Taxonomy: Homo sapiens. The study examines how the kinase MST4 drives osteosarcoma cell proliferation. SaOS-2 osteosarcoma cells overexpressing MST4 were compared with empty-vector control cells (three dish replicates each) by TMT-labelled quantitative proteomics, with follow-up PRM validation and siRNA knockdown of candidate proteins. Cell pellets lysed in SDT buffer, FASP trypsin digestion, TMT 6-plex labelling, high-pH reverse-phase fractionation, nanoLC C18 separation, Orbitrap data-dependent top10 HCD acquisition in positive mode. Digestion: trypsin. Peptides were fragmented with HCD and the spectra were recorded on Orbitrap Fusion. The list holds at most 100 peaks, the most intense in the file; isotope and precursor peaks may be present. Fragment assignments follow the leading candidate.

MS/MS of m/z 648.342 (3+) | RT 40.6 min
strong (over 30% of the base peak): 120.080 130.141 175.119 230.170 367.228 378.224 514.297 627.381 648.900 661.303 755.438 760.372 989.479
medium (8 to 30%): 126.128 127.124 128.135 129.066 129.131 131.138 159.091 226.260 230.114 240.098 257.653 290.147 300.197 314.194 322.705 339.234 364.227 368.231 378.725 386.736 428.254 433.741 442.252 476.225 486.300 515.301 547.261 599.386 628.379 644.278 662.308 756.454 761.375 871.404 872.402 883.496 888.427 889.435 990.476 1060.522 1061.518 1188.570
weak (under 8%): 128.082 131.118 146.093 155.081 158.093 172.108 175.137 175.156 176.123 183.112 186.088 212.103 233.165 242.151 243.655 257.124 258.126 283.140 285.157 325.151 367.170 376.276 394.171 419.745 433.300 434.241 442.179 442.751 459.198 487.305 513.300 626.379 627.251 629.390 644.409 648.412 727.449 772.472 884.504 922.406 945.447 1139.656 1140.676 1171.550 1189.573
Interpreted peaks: [(514.297, "b2"), (367.228, "b1"), (627.381, "b3"), (175.119, "y1"), (755.438, "b4"), (661.303, "y5"), (230.170, "tag ion"), (378.224, "b4(2+)"), (120.080, "imm. F"), (760.372, "y6"), (130.141, "tag reporter"), (989.479, "y8"), (128.135, "tag reporter"), (127.124, "tag reporter"), (126.128, "tag reporter"), (129.131, "tag reporter"), (888.427, "y7"), (131.138, "tag reporter"), (442.252, "b5(2+)"), (1060.522, "y9"), (628.379, "b3+i"), (515.301, "b2+i"), (599.386, "a3"), (476.225, "y3"), (871.404, "y7-17"), (547.261, "y4"), (257.653, "b2(2+)"), (159.091, "imm. W"), (314.194, "b3(2+)"), (486.300, "a2"), (990.476, "y8+i"), (644.278, "y5-17"), (230.114, "TQ internal"), (761.375, "y6+i"), (433.741, "b5-17(2+)"), (339.234, "a1"), (378.725, "b4(2+)+i"), (662.308, "y5+i"), (889.435, "y7+i"), (290.147, "y2"), (1061.518, "y9+i"), (368.231, "b1+i"), (883.496, "b5"), (1188.570, "y10"), (872.402, "y7-17+i"), (727.449, "a4"), (442.751, "b5(2+)+i"), (158.093, "y1-17"), (487.305, "a2+i"), (459.198, "y3-17"), (285.157, "VNA internal"), (212.103, "TQ-18 internal"), (434.241, "b5-17(2+)+i"), (242.151, "LQ internal"), (257.124, "QQ internal"), (1171.550, "y10-17"), (1189.573, "y10+i"), (186.088, "NA internal"), (176.123, "y1+i"), (884.504, "b5+i")]
Suggested sequence: (tmt)-HFLQQATQVNAWDR
Estimated confidence: high
Competing matches: none close
Elemental formula: C84[13C]4H132N25[15N]O24; Calculated monoisotopic mass: 1942.0012 Da; Explained intensity: 80%; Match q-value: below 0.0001; Protein: Nuclear pore glycoprotein p62 (NUP62, P37198); Residues: 350-363; Species: Homo sapiens; Neutral mass: 1942.004 Da; Order not shown by the fragments: none